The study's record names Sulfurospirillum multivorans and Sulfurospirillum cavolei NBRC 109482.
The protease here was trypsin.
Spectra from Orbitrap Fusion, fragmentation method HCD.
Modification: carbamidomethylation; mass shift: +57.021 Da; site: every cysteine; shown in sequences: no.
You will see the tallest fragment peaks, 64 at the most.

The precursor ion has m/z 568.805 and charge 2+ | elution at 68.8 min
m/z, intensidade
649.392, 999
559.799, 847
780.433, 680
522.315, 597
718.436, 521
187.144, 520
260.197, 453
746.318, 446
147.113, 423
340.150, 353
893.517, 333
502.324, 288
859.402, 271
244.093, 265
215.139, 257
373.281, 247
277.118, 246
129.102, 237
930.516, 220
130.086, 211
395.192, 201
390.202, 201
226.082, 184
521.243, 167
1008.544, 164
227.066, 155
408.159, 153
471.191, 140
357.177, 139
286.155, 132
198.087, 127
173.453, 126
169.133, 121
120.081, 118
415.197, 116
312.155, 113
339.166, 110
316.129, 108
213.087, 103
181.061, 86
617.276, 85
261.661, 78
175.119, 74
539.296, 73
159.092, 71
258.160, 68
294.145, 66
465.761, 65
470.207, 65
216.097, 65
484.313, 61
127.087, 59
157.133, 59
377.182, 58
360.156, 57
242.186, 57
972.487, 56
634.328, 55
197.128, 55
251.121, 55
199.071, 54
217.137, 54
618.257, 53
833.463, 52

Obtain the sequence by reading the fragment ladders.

Precursor: m/z 568.805; charge: 2+; neutral mass: 1135.595 Da.

Stepping through the y ions from the C-terminus, beginning from water plus a proton (19.018):
y1 147.113: +128.095 = K
y2 260.197: +113.084 = L/I
y3 373.281: +113.084 = L/I
y4 502.324: +129.043 = E
y5 649.392: +147.068 = F
y6 780.433: +131.041 = M
y7 893.517: +113.084 = L/I
y8 1008.544: +115.027 = D
Spacing between the final y ion and MH+: 128.06 = Q

b fragments, read from the N-terminus, starting with one proton (1.007):
b2 244.093: +243.086 = a mass that would fit D + Q, or E + N, or G + W
b3 357.177: +113.084 = L/I

Spectrum assigned to QDLMFEILK (calc. 1135.595 Da). The mass differences alone cannot distinguish L from I.

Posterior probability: 0.99
Peak labels: imm F = 120.081; y1-H2O = 129.102; y1-NH3 = 130.086; y1 = 147.113; a2 = 216.097; b2-H2O = 226.082; b2-NH3 = 227.066; y2-H2O = 242.186; b2 = 244.093; y2 = 260.197; internal FE = 277.118; b3-H2O = 339.166; b3-NH3 = 340.150; b3 = 357.177; internal DLM = 360.156; y3 = 373.281; internal FEI = 390.202; internal MFE = 408.159; b4-H2O = 470.207; b4-NH3 = 471.191; y4-H2O = 484.313; y4 = 502.324; internal LMFE = 521.243; p-H2O^2+ = 559.799; b5-H2O = 617.276; b5-NH3 = 618.257; y5 = 649.392; b6-H2O = 746.318; y6 = 780.433; b7-H2O = 859.402; y7 = 893.517; b8-H2O = 972.487; y8 = 1008.544
Further peaks fit a co-eluting peptide: TIVWEFPDPVPLHR [z=3] - y1 = 175.119; b2 = 215.139; y4 = 522.315; y6 = 718.436; y7 = 833.463; y8 = 930.516